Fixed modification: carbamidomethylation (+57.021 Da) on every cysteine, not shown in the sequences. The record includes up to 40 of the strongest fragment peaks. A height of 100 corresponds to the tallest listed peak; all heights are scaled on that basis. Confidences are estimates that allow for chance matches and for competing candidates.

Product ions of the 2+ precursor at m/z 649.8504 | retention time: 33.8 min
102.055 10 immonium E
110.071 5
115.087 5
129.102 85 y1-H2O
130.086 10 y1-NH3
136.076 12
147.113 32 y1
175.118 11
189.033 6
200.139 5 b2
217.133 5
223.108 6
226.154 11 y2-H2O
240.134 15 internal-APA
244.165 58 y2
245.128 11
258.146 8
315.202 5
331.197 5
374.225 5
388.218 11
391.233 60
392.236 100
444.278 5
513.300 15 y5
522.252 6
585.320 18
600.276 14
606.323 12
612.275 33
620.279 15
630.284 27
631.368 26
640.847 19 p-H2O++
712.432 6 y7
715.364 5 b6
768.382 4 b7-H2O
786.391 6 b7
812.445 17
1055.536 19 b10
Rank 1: KAEEEKAPATPK
Est. probability: 99%
Explained intensity: 41%
Backbone bonds with an ion: 6 of 11
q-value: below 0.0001
Observed mass: 1297.686 Da
Order not shown by the fragments: K1-A2, P8-T10

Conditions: The study covers Macaca mulatta and Rattus norvegicus. Experimental condition: material: dorsolateral prefrontal cortex; time: 19.5 years of age; age group: aged, low tau phosphorylation; extract: heat-stable fraction, total lysate (unenriched). Digestion protease: trypsin. Instrument = Q Exactive.